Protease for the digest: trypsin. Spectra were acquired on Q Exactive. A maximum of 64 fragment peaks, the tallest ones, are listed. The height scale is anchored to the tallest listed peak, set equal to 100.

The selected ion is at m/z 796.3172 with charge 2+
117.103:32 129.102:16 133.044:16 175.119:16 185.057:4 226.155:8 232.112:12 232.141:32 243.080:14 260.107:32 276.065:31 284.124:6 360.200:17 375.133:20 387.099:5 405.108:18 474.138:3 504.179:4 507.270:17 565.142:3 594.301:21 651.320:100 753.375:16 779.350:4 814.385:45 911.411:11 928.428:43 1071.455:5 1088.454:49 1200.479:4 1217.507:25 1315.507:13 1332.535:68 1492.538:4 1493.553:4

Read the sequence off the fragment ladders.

The precursor's neutral mass is 1590.620 Da, given m/z 796.3172 and charge 2+.

Reading from the C-terminal end, the y series starts at water plus a proton (19.018):
y1 175.119: +156.101 = R
y2 232.141: +57.022 = G
y3 360.200: +128.059 = Q
y4 507.270: +147.070 = F
y5 594.301: +87.031 = S
y6 651.320: +57.019 = G
y7 814.385: +163.065 = Y
y8 928.428: +114.043 = N
y9 1088.454: +160.026 = C(+57.02)
y10 1217.507: +129.053 = E
y11 1332.535: +115.028 = D
Last y -> MH+ (whole peptide): 259.09 = possibly C(+57.02) + V, or M + Q

b ladder, read from the N-terminal end, beginning with a proton (1.007):
b2 260.107: +259.100 = possibly C(+57.02) + V, or M + Q
b3 375.133: +115.026 = D
b4 504.179: +129.046 = E

The steps fix <gap 259.100>DEC[Carbamidomethyl]NYGSFQGR, where a mass stands for residues that they leave open.

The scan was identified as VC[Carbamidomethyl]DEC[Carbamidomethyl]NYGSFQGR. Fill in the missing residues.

259.100: VC[Carbamidomethyl], 259.099 by calculation
The peptide's calculated mass is 1590.619 Da.

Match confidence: 99%
Fragment annotation: {"Imm-C(cam)": 133.044, "y1": 175.119, "a2": 232.112, "y2": 232.141, "b2": 260.107, "internal-C[Carbamidomethyl]D": 276.065, "y3": 360.200, "b3": 375.133, "internal-C[Carbamidomethyl]DE-H2O": 387.099, "internal-C[Carbamidomethyl]DE": 405.108, "b4": 504.179, "y4": 507.270, "internal-C[Carbamidomethyl]DEC[Carbamidomethyl]": 565.142, "y5": 594.301, "y6": 651.320, "y7": 814.385, "y8-NH3": 911.411, "y8": 928.428, "y9": 1088.454, "y10-NH3": 1200.479, "y10": 1217.507, "y11-NH3": 1315.507, "y11": 1332.535}